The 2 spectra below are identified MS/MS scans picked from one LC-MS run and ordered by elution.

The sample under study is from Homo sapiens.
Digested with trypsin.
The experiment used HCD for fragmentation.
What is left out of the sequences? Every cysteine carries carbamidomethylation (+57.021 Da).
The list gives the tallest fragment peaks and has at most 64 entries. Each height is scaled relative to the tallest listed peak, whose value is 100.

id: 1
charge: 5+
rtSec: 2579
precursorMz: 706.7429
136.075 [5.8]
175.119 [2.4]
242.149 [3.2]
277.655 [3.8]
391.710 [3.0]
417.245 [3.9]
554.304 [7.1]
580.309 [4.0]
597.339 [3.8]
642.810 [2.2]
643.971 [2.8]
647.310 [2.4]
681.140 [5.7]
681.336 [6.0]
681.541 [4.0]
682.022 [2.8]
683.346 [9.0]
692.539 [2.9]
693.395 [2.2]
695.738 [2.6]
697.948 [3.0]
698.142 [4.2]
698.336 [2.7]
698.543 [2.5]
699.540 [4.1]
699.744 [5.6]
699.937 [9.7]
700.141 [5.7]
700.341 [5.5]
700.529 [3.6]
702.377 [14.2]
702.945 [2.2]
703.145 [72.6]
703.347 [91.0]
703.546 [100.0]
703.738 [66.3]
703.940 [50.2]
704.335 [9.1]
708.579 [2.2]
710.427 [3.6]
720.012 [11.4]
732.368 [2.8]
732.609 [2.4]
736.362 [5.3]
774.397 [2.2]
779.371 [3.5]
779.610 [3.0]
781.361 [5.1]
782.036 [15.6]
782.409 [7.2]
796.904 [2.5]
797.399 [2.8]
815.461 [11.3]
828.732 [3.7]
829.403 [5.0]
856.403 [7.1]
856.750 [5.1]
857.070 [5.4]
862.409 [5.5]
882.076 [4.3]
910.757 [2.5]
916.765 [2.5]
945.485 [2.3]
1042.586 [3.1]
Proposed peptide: ESEMKKEYNALHQRHTEMIQTYVEHIER - 90%
Modifications: none
Protein's organism: Homo sapiens
Stretches of unproven order: E1-L11, H12-Q20, I26-E27
Peak annotations: 136.075 immonium Y; 175.119 y1; 277.655 y4²⁺; 391.710 y6²⁺; 417.245 y3; 554.304 y4; 683.346 y5; 703.145 precursor-H2O⁵⁺; 703.347 precursor-NH3⁵⁺; 703.546 precursor-NH3⁵⁺ iso1; 736.362 y17³⁺; 782.409 y6; 828.732 b20³⁺; 916.765 b22³⁺; 945.485 y7

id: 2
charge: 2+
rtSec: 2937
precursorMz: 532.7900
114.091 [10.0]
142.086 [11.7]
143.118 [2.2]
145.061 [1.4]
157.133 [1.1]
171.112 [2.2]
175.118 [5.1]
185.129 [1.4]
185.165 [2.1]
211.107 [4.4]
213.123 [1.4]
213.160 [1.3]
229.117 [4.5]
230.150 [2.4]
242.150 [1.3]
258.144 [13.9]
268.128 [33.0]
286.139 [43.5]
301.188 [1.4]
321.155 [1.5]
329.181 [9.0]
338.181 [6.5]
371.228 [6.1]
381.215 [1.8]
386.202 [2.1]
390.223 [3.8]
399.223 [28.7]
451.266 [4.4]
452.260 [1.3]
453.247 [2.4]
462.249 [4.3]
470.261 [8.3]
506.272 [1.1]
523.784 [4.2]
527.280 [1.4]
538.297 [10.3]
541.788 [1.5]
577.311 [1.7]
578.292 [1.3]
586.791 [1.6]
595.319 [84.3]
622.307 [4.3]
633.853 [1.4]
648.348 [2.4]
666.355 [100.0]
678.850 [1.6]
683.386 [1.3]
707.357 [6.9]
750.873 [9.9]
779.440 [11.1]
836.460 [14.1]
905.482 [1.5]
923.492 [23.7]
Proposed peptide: (+42.01)-VSGLAGSIYR - 99%
Modifications: acetylation on the N-terminus
Stretches of unproven order: none
Peak annotations: 114.091 a1; 142.086 b1; 143.118 GL-CO internal; 145.061 SG internal; 157.133 LA-CO internal; 171.112 GL internal; 175.118 y1; 185.129 LA internal; 211.107 b2-H2O; 229.117 b2; 242.150 GLA internal; 258.144 a3; 268.128 b3-H2O; 286.139 b3; 321.155 y2-NH3; 329.181 SGLA internal; 338.181 y2; 371.228 a4; 381.215 b4-H2O; 390.223 y7²⁺; 399.223 b4; 451.266 y3; 453.247 y9-H2O²⁺; 462.249 y9²⁺; 470.261 b5; 523.784 precursor-H2O²⁺; 527.280 b6; 538.297 y4; 577.311 y5-H2O; 578.292 y5-NH3; 595.319 y5; 648.348 y6-H2O; 666.355 y6; 779.440 y7; 836.460 y8; 905.482 y9-H2O; 923.492 y9